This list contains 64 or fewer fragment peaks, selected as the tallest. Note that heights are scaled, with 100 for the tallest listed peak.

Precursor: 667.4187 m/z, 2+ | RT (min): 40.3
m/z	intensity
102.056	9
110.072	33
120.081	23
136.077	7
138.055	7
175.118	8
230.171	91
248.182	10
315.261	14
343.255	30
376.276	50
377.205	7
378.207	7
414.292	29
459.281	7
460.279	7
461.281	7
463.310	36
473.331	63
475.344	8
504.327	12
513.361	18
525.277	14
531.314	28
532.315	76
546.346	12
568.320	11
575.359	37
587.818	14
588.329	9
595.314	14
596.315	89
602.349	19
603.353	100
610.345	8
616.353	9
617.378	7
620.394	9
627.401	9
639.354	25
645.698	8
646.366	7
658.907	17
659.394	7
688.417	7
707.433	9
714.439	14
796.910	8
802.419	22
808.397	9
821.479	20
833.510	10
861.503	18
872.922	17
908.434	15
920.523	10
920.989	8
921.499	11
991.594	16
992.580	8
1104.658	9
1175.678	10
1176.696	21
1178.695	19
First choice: [+229.1629]-LAVNSFPK[+229.1629], probability 99%
PTMs: a TMT 6/10/11-plex tag on the N-terminus and a TMT 6/10/11-plex tag on K8; Monoisotopic mass: 1332.8171 Da; Precursor mass error: +4.3 ppm; Intensity explained: 35%; Cleavages seen: 7 of 7; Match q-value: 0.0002; Protein: WW domain-containing adaptor with coiled-coil (Wac, A0ABZ3NNR9); Protein's organism: Rattus norvegicus; Order taken from the database: none
Annotation:
376.276  y(1)
473.331  y(2)
620.394  y(3)
707.433  y(4)
821.479  y(5)
920.523  y(6)
991.594  y(7)
343.255  b(1)
414.292  b(2)
513.361  b(3)
627.401  b(4)
714.439  b(5)
861.503  b(6)
315.261  a(1)
833.510  a(6)
658.907  parent-NH3^2+
120.081  F immonium
230.171  cleaved tag

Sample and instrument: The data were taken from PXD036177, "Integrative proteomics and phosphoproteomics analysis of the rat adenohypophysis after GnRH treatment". Sample: Rattus norvegicus. Conditions of this sample: material: adenohypophysis; multiplexed conditions: negative control and GnRH (gonadorelin) treated. The digestion used trypsin. MS instrument: Q Exactive HF | fragmentation: HCD.